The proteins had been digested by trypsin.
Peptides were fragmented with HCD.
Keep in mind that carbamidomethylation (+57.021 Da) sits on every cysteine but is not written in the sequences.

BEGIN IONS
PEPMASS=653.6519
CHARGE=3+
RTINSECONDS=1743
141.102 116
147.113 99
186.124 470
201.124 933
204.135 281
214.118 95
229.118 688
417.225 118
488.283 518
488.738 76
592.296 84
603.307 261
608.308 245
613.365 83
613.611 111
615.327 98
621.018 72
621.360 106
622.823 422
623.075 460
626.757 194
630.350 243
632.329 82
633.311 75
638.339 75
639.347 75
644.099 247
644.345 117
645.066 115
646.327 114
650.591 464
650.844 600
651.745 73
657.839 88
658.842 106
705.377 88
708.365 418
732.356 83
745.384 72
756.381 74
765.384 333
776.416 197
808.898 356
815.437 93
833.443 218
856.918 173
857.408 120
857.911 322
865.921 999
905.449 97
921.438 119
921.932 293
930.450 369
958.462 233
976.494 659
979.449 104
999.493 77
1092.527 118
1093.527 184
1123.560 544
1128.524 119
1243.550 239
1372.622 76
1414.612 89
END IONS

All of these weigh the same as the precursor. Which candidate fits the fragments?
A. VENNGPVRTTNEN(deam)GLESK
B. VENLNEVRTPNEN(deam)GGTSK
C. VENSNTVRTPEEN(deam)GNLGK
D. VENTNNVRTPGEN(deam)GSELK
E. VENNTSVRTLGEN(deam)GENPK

C. b and y ions matched: 5 for A, 5 for B, 14 for C, 5 for D and 8 for E.

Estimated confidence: near certain, 99%
Assigned peaks: 147.113 y1+; 186.124 y2-H2O+; 201.124 a2+; 204.135 y2+; 229.118 b2+; 488.283 y5+; 603.307 y6+; 608.308 y11++; 657.839 y12++; 708.365 y13++; 732.356 y7+; 756.381 y14-H2O++; 765.384 y14++; 808.898 y15++; 856.918 y16-H2O++; 857.408 y16-NH3++; 865.921 y16++; 921.438 y17-H2O++; 921.932 y17-NH3++; 930.450 y17++; 958.462 y9+